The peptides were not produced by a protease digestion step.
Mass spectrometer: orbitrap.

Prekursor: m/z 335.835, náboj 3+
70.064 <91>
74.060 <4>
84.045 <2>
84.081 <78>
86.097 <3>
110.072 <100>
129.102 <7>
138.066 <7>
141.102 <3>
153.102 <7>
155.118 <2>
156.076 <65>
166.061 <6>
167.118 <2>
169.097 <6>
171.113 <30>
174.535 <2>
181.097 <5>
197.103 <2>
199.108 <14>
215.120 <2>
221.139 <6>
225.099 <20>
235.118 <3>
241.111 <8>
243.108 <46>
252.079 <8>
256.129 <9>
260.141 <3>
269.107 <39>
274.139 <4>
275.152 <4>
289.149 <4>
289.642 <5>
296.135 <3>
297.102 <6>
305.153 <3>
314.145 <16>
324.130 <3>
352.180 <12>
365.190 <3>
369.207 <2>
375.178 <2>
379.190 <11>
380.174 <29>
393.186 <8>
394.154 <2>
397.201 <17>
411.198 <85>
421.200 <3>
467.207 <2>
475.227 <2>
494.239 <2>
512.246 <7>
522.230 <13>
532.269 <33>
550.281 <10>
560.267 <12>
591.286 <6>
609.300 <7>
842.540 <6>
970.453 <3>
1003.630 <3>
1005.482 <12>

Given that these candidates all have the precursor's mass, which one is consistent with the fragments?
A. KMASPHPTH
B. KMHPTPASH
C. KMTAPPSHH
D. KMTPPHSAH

B, namely KMHPTPASH. Matched b and y fragment ions: 2 for A, 9 for B, 4 for C and 4 for D.

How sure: 99%
What each peak is: 156.076 is y1, 243.108 is y2, 314.145 is y3, 411.198 is y4, 512.246 is y5, 609.300 is y6, 305.153 is y6^2, 260.141 is b2, 397.201 is b3, 138.066 is y1-H2O, 225.099 is y2-H2O, 296.135 is y3-H2O, 393.186 is y4-H2O, 494.239 is y5-H2O, 591.286 is y6-H2O, 379.190 is b3-H2O, 380.174 is b3-NH3, 289.149 is b5-H2O^2, 289.642 is b5-NH3^2, 369.207 is a3, 141.102 is internal PA-CO, 169.097 is internal PA, 171.113 is internal PT-CO, 181.097 is internal PT-H2O, 199.108 is internal PT, 235.118 is internal HP, 241.111 is internal MH-CO, 256.129 is internal PAS, 269.107 is internal MH, 467.207 is internal MHPT, 70.064 is immonium P, 74.060 is immonium T, 84.081 is immonium K-NH3, 110.072 is immonium H